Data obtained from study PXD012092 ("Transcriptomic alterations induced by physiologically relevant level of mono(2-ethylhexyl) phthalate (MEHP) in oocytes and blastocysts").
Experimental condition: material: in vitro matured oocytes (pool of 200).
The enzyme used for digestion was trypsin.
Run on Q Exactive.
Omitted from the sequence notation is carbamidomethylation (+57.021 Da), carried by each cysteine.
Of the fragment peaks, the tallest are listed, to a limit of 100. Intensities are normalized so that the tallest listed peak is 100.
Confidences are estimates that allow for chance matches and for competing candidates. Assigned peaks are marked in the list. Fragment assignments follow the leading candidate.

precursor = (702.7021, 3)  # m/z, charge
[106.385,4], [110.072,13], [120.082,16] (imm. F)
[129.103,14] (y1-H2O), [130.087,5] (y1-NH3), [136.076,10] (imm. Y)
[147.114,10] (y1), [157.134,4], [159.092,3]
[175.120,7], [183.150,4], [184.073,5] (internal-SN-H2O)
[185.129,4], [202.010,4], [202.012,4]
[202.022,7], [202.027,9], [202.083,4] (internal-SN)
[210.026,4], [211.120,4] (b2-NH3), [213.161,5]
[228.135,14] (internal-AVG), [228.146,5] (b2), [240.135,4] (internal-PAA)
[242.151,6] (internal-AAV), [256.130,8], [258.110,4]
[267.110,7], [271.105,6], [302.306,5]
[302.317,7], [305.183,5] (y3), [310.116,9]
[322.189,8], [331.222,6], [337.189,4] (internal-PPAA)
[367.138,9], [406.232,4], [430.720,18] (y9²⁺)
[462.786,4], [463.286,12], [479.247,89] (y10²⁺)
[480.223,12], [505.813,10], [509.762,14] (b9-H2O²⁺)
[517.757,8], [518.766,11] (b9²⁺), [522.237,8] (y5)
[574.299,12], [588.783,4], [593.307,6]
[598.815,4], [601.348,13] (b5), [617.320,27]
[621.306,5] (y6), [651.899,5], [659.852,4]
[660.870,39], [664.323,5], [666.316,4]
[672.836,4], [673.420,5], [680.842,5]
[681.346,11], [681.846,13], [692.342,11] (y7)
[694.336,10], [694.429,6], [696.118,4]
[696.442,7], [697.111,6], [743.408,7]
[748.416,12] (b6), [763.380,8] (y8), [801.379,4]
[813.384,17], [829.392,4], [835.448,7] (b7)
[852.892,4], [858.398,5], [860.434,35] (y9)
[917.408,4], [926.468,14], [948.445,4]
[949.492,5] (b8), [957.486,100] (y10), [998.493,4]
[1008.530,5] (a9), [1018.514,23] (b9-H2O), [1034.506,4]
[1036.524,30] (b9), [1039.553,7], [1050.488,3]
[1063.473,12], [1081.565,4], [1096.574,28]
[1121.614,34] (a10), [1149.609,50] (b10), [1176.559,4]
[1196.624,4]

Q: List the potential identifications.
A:
1) ARPYLFSNSLPPAAVGCASK (confidence 99%)